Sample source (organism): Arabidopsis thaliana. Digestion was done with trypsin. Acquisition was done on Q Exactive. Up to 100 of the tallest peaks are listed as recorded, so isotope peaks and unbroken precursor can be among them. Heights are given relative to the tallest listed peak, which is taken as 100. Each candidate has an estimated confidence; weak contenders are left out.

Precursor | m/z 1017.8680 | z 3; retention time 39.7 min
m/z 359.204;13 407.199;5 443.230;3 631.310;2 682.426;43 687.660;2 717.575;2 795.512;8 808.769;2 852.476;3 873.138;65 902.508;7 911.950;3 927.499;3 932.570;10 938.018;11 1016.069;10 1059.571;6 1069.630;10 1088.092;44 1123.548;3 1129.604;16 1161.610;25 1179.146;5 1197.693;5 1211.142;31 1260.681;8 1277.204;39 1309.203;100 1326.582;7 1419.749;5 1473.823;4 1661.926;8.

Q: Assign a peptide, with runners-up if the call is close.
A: DVGYPVVM(ox)GSGVAAASTYLQHHIPLIPSR
Estimated confidence: high
Lower-ranked matches: none close

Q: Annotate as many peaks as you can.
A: 359.204: y3+ | 682.426: y6+ | 795.512: y7+ | 932.570: y8+ | 1069.630: y9+ | 1197.693: y10+ | 1473.823: y12+ | 1661.926: y14+ | 902.508: y16++ | 938.018: y17++ | 1016.069: y19++ | 1059.571: y20++ | 1088.092: y21++ | 1161.610: y22++ | 1211.142: y23++ | 1260.681: y24++ | 1309.203: y25++ | 927.499: y26+++ | 631.310: b6+ | 1129.604: y22-CH4SO++ | 1179.146: y23-CH4SO++ | 1277.204: y25-CH4SO++ | 443.230: int(PVVM(ox))